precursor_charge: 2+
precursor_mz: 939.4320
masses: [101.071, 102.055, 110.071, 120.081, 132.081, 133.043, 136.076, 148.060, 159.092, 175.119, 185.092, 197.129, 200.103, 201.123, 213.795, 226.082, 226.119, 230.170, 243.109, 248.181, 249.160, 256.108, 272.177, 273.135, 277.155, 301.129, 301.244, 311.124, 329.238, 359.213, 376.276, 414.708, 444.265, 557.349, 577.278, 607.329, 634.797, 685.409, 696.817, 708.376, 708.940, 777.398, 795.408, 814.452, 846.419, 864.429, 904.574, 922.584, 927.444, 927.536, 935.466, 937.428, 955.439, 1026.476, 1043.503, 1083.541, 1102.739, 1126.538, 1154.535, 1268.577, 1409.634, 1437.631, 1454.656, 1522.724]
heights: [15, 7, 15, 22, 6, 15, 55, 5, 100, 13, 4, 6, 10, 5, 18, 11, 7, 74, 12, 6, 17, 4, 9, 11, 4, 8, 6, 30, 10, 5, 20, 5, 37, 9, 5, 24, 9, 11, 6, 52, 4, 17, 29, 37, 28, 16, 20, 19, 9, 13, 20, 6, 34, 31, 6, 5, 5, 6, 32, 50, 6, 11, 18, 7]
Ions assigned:
mz,ion
101.071,Q immonium
102.055,E immonium
133.043,C(cam) immonium
136.076,Y immonium
148.060,y1
159.092,W immonium
200.103,internal AQ
230.170,intact tag
243.109,internal QN
249.160,internal IY-CO
273.135,internal NW-CO
277.155,internal IY
301.129,internal NW
301.244,a1
311.124,y2
329.238,b1
444.265,b2
577.278,internal NWIY
607.329,b3
708.376,b4
777.398,b5-H2O
795.408,b5
927.444,a6
937.428,b6-H2O
955.439,b6
1026.476,b7
1126.538,a8
1154.535,b8
1268.577,b9
1437.631,b10-NH3
1454.656,b10
Assignment: [+229.1629]-VDYTSC[+57.0215]AQNWIYE (confidence 0.99)
PTMs: a TMT 6/10/11-plex tag on the N-terminus and carbamidomethylation on C6
Formula: C81[13C]4H121N18[15N]O27S
Theoretical neutral mass: 1876.8505 Da
Bond coverage: 12 of 12
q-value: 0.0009
Protein's organism: Homo sapiens
Measured neutral mass: 1876.849 Da
Peptide ends: one end was not made by the enzyme

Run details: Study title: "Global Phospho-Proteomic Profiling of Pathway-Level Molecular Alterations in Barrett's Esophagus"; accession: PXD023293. The origin of the sample is Homo sapiens. Experimental condition: material: esophageal biopsy; multiplexed: Barrett's esophagus, paired adjacent normal and non-Barrett's control biopsies. Cleaved with trypsin. MS used: Q Exactive HF-X. Fragment peaks have been charge-reduced to 1+ wherever their charge could be determined.